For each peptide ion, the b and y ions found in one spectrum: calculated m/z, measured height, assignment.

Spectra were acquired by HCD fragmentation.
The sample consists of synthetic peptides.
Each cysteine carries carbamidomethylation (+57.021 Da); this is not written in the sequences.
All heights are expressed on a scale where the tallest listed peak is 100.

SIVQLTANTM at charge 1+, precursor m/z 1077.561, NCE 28
201.123=39 (b2)
251.106=5 (y2)
300.192=43 (b3)
365.149=9 (y3)
428.250=100 (b4)
436.186=3 (y4)
537.234=14 (y5)
541.334=83 (b5)
642.382=52 (b6)
713.419=24 (b7)
778.376=12 (y7)
827.462=11 (b8)
877.445=4 (y8)
928.510=26 (b9)

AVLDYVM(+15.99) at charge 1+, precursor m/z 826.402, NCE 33
166.053=85 (y1)
171.113=53 (b2)
265.122=100 (y2)
284.197=18 (b3)
399.224=69 (b4)
428.185=30 (y3)
562.287=43 (b5)

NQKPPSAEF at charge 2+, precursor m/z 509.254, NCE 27
166.086=96 (y1)
243.109=56 (b2)
295.129=12 (y2)
326.674=1 (b6++)
362.193=5 (b7++)
366.166=3 (y3)
371.204=6 (b3)
426.714=21 (b8++)
452.232=4 (y8++)
468.257=3 (b4)
550.251=6 (y5)
565.309=4 (b5)
647.304=78 (y6)
652.341=7 (b6)
723.378=34 (b7)
775.398=100 (y7)
852.421=46 (b8)
903.457=3 (y8)

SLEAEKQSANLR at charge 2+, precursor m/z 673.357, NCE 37
175.119=23 (y1)
201.123=75 (b2)
288.203=7 (y2)
330.166=41 (b3)
401.203=12 (b4)
402.246=6 (y3)
408.738=13 (y7++)
473.283=13 (y4)
508.778=13 (y9++)
530.246=2 (b5)
560.315=64 (y5)
573.299=13 (y10++)
629.841=4 (y11++)
688.374=100 (y6)
786.399=6 (b7)
816.469=71 (y7)
945.511=51 (y8)
1016.548=58 (y9)
1145.591=48 (y10)
1258.675=2 (y11)

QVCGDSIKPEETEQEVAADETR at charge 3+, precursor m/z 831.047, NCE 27
175.119=4 (y1)
228.134=31 (b2)
276.167=16 (y2)
381.193=4 (y7++)
388.165=10 (b3)
405.209=16 (y3)
509.744=6 (y9++)
520.236=22 (y4)
560.213=2 (b5)
591.273=47 (y5)
662.310=100 (y6)
737.330=4 (b13++)
760.329=6 (b7)
761.379=67 (y7)
801.359=4 (b14++)
802.358=25 (y14++)
865.881=10 (b15++)
866.405=27 (y15++)
888.424=4 (b8)
890.421=43 (y8)
915.415=4 (b16++)
922.947=4 (y16++)
966.463=12 (y17++)
1018.480=27 (y9)
1023.977=4 (y18++)
1043.965=2 (b19++)
1052.487=22 (y19++)
1132.503=73 (y20++)
1147.523=8 (y10)
1182.037=4 (y21++)
1248.570=6 (y11)
1377.613=2 (y12)
1473.653=2 (b13)
1603.708=14 (y14)

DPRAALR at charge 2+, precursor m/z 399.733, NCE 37
175.119=16 (y1)
293.693=4 (y5++)
342.219=100 (y6++)
359.240=3 (y3)
430.277=17 (y4)

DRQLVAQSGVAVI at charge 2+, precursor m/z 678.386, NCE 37
132.102=10 (y1)
231.170=25 (y2)
272.135=4 (b2)
302.207=2 (y3)
342.195=9 (b6++)
400.194=3 (b3)
406.225=11 (b7++)
449.741=6 (b8++)
478.251=10 (b9++)
513.278=14 (b4)
527.786=3 (b10++)
612.346=47 (b5)
683.383=30 (b6)
811.442=26 (b7)
898.474=9 (b8)
955.496=100 (b9)
1054.564=24 (b10)
1125.601=51 (b11)
1224.670=2 (b12)

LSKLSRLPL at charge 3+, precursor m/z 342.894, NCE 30
132.102=1 (y1)
229.155=100 (y2)
329.218=2 (b3)
342.239=13 (y3)
399.763=1 (b7++)
457.295=2 (y8++)
585.372=5 (y5)
685.436=2 (b6)
698.456=10 (y6)

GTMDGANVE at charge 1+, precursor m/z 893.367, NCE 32
159.076=39 (b2)
247.129=54 (y2)
361.172=28 (y3)
405.144=46 (b4)
533.202=93 (b6)
647.245=59 (b7)
746.314=100 (b8)

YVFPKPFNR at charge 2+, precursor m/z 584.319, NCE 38
175.119=10 (y1)
263.139=42 (b2)
267.145=3 (y4++)
289.162=2 (y2)
331.193=8 (y5++)
379.719=14 (y6++)
436.230=3 (y3)
453.253=14 (y7++)
533.283=100 (y4)
661.378=18 (y5)
758.431=88 (y6)
905.499=28 (y7)
1004.568=2 (y8)

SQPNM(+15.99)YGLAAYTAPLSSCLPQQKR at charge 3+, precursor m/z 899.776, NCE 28
175.119=18 (y1)
216.098=42 (b2)
508.769=9 (y8++)
552.285=16 (y9++)
656.384=47 (y5)
657.353=100 (y11++)
692.872=7 (y12++)
743.396=15 (y13++)
824.927=24 (y14++)
860.446=20 (y15++)
895.965=31 (y16++)
929.499=13 (y7)
952.507=13 (y17++)
981.017=47 (y18++)
1016.531=22 (y8)
1062.549=38 (y19++)
1103.563=27 (y9)
1136.067=24 (y20++)
1193.088=11 (y21++)
1216.647=9 (y10)
1241.615=51 (y22++)
1313.699=80 (y11)
1485.784=13 (y13)

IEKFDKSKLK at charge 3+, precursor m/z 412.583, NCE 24
147.113=4 (y1)
238.166=2 (y4++)
243.134=12 (b2)
260.197=3 (y2)
302.213=8 (y5++)
317.166=1 (b5++)
381.213=4 (b6++)
388.292=1 (y3)
433.261=8 (y7++)
475.324=10 (y4)
497.308=59 (y8++)
545.319=5 (b9++)
561.830=100 (y9++)
603.419=3 (y5)
633.324=4 (b5)
718.446=2 (y6)
865.514=6 (y7)
976.546=2 (b8)

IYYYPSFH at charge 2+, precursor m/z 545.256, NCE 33
156.077=2 (y1)
277.155=55 (b2)
303.145=2 (y2)
325.650=14 (y5++)
407.182=3 (y6++)
487.230=7 (y4)
650.293=100 (y5)
813.357=59 (y6)
976.420=13 (y7)

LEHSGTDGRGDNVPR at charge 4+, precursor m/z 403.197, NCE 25
136.589=4 (y2++)
175.119=9 (y1)
243.134=2 (b2)
272.172=96 (y2)
313.151=2 (b6++)
362.848=2 (y10+++)
370.664=3 (b7++)
371.240=3 (y3)
375.836=2 (b11+++)
380.193=9 (b3)
413.850=2 (b12+++)
435.731=46 (y8++)
456.552=12 (y13+++)
467.225=3 (b4)
485.283=5 (y4)
493.244=52 (y9++)
499.566=46 (y14+++)
524.246=4 (b5)
543.768=12 (y10++)
563.250=13 (b11++)
572.279=13 (y11++)
615.795=35 (y12++)
620.271=100 (b12++)
657.331=1 (y6)
740.321=2 (b7)